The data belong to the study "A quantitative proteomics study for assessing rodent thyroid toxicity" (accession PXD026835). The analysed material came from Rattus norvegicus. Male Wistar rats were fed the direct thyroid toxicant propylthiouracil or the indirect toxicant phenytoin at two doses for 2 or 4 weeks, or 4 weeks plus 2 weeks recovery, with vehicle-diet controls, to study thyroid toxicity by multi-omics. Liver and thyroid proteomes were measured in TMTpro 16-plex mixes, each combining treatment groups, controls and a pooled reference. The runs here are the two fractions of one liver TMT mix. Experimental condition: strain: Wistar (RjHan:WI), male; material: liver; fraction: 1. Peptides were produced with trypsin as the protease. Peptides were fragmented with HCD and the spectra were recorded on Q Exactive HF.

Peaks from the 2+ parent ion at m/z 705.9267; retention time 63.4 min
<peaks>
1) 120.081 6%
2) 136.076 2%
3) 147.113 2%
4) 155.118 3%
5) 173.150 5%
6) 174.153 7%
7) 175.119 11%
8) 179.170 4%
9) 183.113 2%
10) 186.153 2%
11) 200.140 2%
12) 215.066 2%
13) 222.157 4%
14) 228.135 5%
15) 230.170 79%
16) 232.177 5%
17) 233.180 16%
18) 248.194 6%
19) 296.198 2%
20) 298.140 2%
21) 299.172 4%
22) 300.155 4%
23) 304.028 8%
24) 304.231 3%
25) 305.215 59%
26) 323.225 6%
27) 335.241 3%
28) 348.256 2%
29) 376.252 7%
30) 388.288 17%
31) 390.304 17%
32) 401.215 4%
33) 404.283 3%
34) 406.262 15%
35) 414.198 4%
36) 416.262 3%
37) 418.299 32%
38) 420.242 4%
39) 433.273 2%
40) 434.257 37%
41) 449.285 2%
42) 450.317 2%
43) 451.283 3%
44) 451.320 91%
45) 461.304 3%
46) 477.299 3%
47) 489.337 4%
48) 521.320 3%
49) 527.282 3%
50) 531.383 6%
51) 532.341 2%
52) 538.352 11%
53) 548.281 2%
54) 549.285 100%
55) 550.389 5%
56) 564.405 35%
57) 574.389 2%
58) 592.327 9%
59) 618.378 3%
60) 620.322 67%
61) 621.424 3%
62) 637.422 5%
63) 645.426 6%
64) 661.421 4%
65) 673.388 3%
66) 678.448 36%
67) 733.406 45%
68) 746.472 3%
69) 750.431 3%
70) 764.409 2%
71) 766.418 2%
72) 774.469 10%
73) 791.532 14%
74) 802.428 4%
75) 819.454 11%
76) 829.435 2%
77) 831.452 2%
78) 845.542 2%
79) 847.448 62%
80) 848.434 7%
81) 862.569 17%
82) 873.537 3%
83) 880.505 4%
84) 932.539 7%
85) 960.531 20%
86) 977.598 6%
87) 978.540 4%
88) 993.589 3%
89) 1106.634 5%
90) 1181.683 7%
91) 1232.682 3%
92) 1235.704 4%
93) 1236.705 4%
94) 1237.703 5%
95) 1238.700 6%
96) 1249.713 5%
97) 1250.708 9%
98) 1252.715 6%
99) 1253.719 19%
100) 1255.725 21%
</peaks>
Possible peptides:
1. [TMTpro]-EDALNLK[TMTpro] | 99%
Calculated mass: 1409.8375 Da
Observed mass: 1409.839 Da
Order not shown by the fragments: none
Labelled peaks:
ion	m/z
internal LN-CO	200.14
internal LN	228.14
internal ALN	299.17
internal DAL	300.16
cleaved tag	305.22
a1	406.26
internal DALN	414.20
b1	434.26
y1	451.32
b2	549.29
y2	564.41
a3	592.33
b3	620.32
y3-NH3	661.42
y3	678.45
b4	733.41
y4	791.53
a5	819.45
b5-H2O	829.44
y5-NH3	845.54
b5	847.45
y5	862.57
a6	932.54
b6	960.53
y6	977.60